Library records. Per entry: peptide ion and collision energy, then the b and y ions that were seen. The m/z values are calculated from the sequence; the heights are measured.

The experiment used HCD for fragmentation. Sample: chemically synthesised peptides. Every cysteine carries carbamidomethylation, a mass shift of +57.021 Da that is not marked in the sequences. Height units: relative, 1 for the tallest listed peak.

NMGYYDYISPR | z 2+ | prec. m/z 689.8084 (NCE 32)
```text
peak(175.119, 0.08) y1;
peak(246.091, 0.46) b2;
peak(272.172, 0.17) y2;
peak(303.112, 0.25) b3;
peak(359.204, 0.16) y3;
peak(466.175, 0.03) b4;
peak(472.288, 0.09) y4;
peak(635.351, 0.39) y5;
peak(750.378, 0.26) y6;
peak(913.441, 0.53) y7;
peak(1076.505, 0.23) y8;
peak(1133.526, 1.00) y9;
peak(1264.567, 0.02) y10
```

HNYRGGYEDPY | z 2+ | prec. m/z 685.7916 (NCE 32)
```text
peak(182.081, 0.05) y1;
peak(252.109, 0.14) b2;
peak(279.134, 0.92) y2;
peak(394.161, 0.07) y3;
peak(415.172, 0.03) b3;
peak(424.694, 0.04) b7²⁺;
peak(489.215, 0.10) b8²⁺;
peak(546.728, 0.61) b9²⁺;
peak(571.274, 0.05) b4;
peak(595.255, 0.05) b10²⁺;
peak(848.380, 0.06) b7;
peak(956.411, 0.11) y8;
peak(977.422, 0.18) b8;
peak(1092.449, 1.00) b9;
peak(1119.474, 0.06) y9;
peak(1233.517, 0.14) y10
```

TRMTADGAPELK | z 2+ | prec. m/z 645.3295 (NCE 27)
```text
peak(147.113, 0.30) y1;
peak(258.156, 0.05) b2;
peak(260.197, 0.68) y2;
peak(389.239, 0.01) y3;
peak(402.687, 0.04) b8²⁺;
peak(451.213, 0.05) b9²⁺;
peak(486.292, 0.47) y4;
peak(515.735, 0.11) b10²⁺;
peak(557.329, 0.02) y5;
peak(561.281, 0.02) b5;
peak(572.277, 0.05) b11²⁺;
peak(614.351, 0.51) y6;
peak(676.308, 0.65) b6;
peak(729.378, 0.03) y7;
peak(733.330, 0.04) b7;
peak(800.415, 0.04) y8;
peak(804.367, 0.79) b8;
peak(1030.462, 1.00) b10;
peak(1032.503, 0.09) y10;
peak(1143.546, 0.39) b11
```

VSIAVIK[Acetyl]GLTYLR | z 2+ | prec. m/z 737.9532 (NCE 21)
```text
peak(175.119, 0.14) y1;
peak(187.108, 0.03) b2;
peak(288.203, 0.13) y2;
peak(300.192, 0.08) b3;
peak(371.229, 0.30) b4;
peak(451.266, 0.31) y3;
peak(470.297, 0.29) b5;
peak(503.308, 0.04) y8²⁺;
peak(552.314, 0.37) y4;
peak(552.842, 0.05) y9²⁺;
peak(583.381, 0.16) b6;
peak(588.361, 0.08) y10²⁺;
peak(644.903, 0.17) y11²⁺;
peak(665.398, 0.11) y5;
peak(688.419, 0.03) y12²⁺;
peak(722.420, 1.00) y6;
peak(753.487, 0.34) b7;
peak(810.508, 0.07) b8;
peak(892.525, 0.55) y7;
peak(923.592, 0.15) b9;
peak(1005.609, 0.68) y8;
peak(1024.640, 0.11) b10;
peak(1104.678, 0.33) y9;
peak(1175.715, 0.21) y10;
peak(1187.703, 0.02) b11;
peak(1288.799, 0.02) y11;
peak(1300.787, 0.05) b12
```

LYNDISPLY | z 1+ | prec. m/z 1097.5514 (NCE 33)
```text
peak(182.081, 0.05) y1;
peak(277.155, 0.62) b2;
peak(295.165, 0.35) y2;
peak(391.198, 0.26) b3;
peak(392.218, 0.84) y3;
peak(479.250, 0.47) y4;
peak(506.225, 1.00) b4;
peak(619.309, 0.05) b5;
peak(706.341, 0.07) b6;
peak(803.393, 0.05) b7
```

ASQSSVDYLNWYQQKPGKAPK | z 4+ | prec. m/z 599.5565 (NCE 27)
```text
peak(147.113, 0.05) y1;
peak(159.076, 0.12) b2;
peak(244.166, 0.12) y2;
peak(287.135, 0.03) b3;
peak(299.190, 0.01) y6²⁺;
peak(315.203, 0.05) y3;
peak(374.167, 0.05) b4;
peak(444.247, 0.03) y11³⁺;
peak(461.199, 0.01) b5;
peak(482.261, 0.03) y12³⁺;
peak(491.296, 0.05) y9²⁺;
peak(519.956, 0.04) y13³⁺;
peak(572.827, 0.34) y10²⁺;
peak(574.310, 0.02) y14³⁺;
peak(597.372, 0.18) y6;
peak(612.653, 0.02) y15³⁺;
peak(645.676, 0.04) y16³⁺;
peak(665.867, 0.42) y11²⁺;
peak(675.294, 0.14) b7;
peak(703.697, 0.04) y18³⁺;
peak(722.888, 1.00) y12²⁺;
peak(725.467, 0.04) y7;
peak(779.430, 0.31) y13²⁺;
peak(838.358, 0.11) b8;
peak(853.525, 0.02) y8;
peak(860.962, 0.15) y14²⁺;
peak(918.476, 0.28) y15²⁺;
peak(951.442, 0.02) b9;
peak(968.010, 0.07) y16²⁺;
peak(981.584, 0.03) y9;
peak(1011.526, 0.06) y17²⁺;
peak(1055.042, 0.02) y18²⁺;
peak(1065.485, 0.02) b10;
peak(1144.647, 0.04) y10
```

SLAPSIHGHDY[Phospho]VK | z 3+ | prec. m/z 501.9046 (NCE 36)
```text
peak(147.113, 0.31) y1;
peak(201.123, 1.00) b2;
peak(246.181, 0.09) y2;
peak(272.160, 0.09) b3;
peak(371.152, 0.02) y5²⁺;
peak(399.663, 0.02) y6²⁺;
peak(468.192, 0.49) y7²⁺;
peak(489.211, 0.24) y3;
peak(524.734, 0.14) y8²⁺;
peak(568.250, 0.28) y9²⁺;
peak(604.238, 0.20) y4;
peak(616.777, 0.48) y10²⁺;
peak(741.297, 0.22) y5;
peak(798.318, 0.66) y6;
peak(935.377, 0.45) y7;
peak(1048.461, 0.06) y8;
peak(1135.493, 0.13) y9
```

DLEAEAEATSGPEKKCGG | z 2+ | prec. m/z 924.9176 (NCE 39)
```text
peak(229.118, 1.00) b2;
peak(293.091, 0.23) y3;
peak(358.161, 0.74) b3;
peak(421.186, 0.32) y4;
peak(429.198, 0.28) b4;
peak(460.219, 0.02) y9²⁺;
peak(510.743, 0.02) y10²⁺;
peak(546.261, 0.02) y11²⁺;
peak(549.281, 0.35) y5;
peak(558.241, 0.11) b5;
peak(629.278, 0.06) b6;
peak(678.324, 0.03) y6;
peak(758.320, 0.03) b7;
peak(775.377, 0.19) y7;
peak(832.398, 0.21) y8;
peak(919.430, 0.14) y9;
peak(1020.478, 0.10) y10;
peak(1091.515, 0.11) y11;
peak(1220.558, 0.05) y12;
peak(1291.595, 0.06) y13;
peak(1420.637, 0.02) y14
```

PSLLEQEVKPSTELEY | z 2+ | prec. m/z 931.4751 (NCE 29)
```text
peak(185.092, 0.37) b2;
peak(298.176, 0.84) b3;
peak(311.124, 0.13) y2;
peak(411.260, 0.49) b4;
peak(424.208, 0.13) y3;
peak(540.303, 0.54) b5;
peak(668.361, 0.34) b6;
peak(719.875, 0.20) b13²⁺;
peak(776.417, 0.30) b14²⁺;
peak(797.404, 0.66) b7;
peak(838.383, 0.85) y7;
peak(840.938, 0.63) b15²⁺;
peak(896.472, 1.00) b8;
peak(966.478, 0.70) y8;
peak(1024.567, 0.40) b9;
peak(1065.546, 0.35) y9;
peak(1194.589, 0.28) y10;
peak(1322.647, 0.24) y11;
peak(1438.742, 0.21) b13;
peak(1451.690, 0.42) y12;
peak(1551.826, 0.20) b14;
peak(1564.774, 0.23) y13
```

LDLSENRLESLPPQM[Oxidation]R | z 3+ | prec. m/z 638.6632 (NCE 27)
```text
peak(175.119, 0.02) y1;
peak(229.118, 0.23) b2;
peak(274.136, 0.02) y4²⁺;
peak(322.663, 0.78) y5²⁺;
peak(342.202, 0.05) b3;
peak(379.205, 0.01) y6²⁺;
peak(414.714, 0.03) b7²⁺;
peak(429.234, 0.02) b4;
peak(471.256, 0.02) b8²⁺;
peak(535.777, 0.06) b9²⁺;
peak(547.266, 0.22) y4;
peak(579.293, 0.15) b10²⁺;
peak(621.835, 0.12) y10²⁺;
peak(635.836, 0.02) b11²⁺;
peak(644.318, 1.00) y5;
peak(678.856, 0.09) y11²⁺;
peak(743.378, 0.14) y12²⁺;
peak(757.403, 0.02) y6;
peak(786.894, 0.58) y13²⁺;
peak(828.421, 0.03) b7;
peak(843.436, 0.58) y14²⁺;
peak(844.435, 0.25) y7;
peak(900.949, 0.32) y15²⁺;
peak(941.505, 0.02) b8;
peak(973.477, 0.03) y8;
peak(1070.548, 0.04) b9;
peak(1157.580, 0.17) b10;
peak(1242.662, 0.04) y10;
peak(1270.664, 0.18) b11
```

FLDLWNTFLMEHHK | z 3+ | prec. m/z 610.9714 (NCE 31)
```text
peak(147.113, 0.32) y1;
peak(261.160, 0.61) b2;
peak(284.172, 0.31) y2;
peak(376.187, 0.64) b3;
peak(397.703, 0.04) y6²⁺;
peak(421.231, 0.23) y3;
peak(550.273, 0.28) y4;
peak(578.782, 0.20) y9²⁺;
peak(671.822, 0.69) y10²⁺;
peak(681.314, 0.61) y5;
peak(728.364, 0.28) y11²⁺;
peak(785.877, 1.00) y12²⁺;
peak(794.398, 0.69) y6;
peak(842.419, 0.22) y13²⁺;
peak(890.441, 0.04) b7;
peak(941.466, 0.51) y7;
peak(1042.514, 0.40) y8;
peak(1156.557, 0.52) y9;
peak(1342.636, 0.06) y10
```

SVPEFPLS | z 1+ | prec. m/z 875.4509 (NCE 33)
```text
peak(187.108, 0.03) b2;
peak(219.134, 0.07) y2;
peak(284.160, 0.03) b3;
peak(316.187, 1.00) y3;
peak(413.203, 0.06) b4;
peak(463.255, 0.48) y4;
peak(560.271, 0.04) b5;
peak(689.350, 0.43) y6
```

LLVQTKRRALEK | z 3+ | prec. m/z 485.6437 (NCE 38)
```text
peak(147.113, 0.06) y1;
peak(227.175, 0.08) b2;
peak(276.155, 0.01) y2;
peak(460.277, 0.01) y4;
peak(565.344, 0.15) y9²⁺;
peak(614.878, 1.00) y10²⁺;
peak(654.909, 0.02) b11²⁺;
peak(671.420, 0.67) y11²⁺
```

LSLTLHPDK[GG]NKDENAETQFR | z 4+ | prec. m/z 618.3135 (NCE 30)
```text
peak(175.119, 0.03) y1;
peak(201.123, 0.21) b2;
peak(322.187, 0.02) y2;
peak(415.255, 0.02) b4;
peak(450.246, 0.03) y3;
peak(551.294, 0.13) y4;
peak(602.619, 0.07) y14³⁺;
peak(619.294, 0.05) y10²⁺;
peak(648.305, 0.20) y15³⁺;
peak(676.315, 0.01) y11²⁺;
peak(680.336, 0.10) y5;
peak(686.000, 0.06) y16³⁺;
peak(719.682, 0.27) y17³⁺;
peak(751.373, 0.17) y6;
peak(757.377, 0.64) y18³⁺;
peak(786.388, 1.00) y19³⁺;
peak(797.384, 0.09) y12²⁺;
peak(854.898, 0.05) y13²⁺;
peak(860.437, 0.02) b14²⁺;
peak(865.416, 0.07) y7;
peak(903.424, 0.78) y14²⁺;
peak(971.954, 0.13) y15²⁺;
peak(994.459, 0.05) y8;
peak(1028.496, 0.03) y16²⁺;
peak(1079.020, 0.04) y17²⁺;
peak(1109.486, 0.07) y9;
peak(1237.581, 0.01) y10
```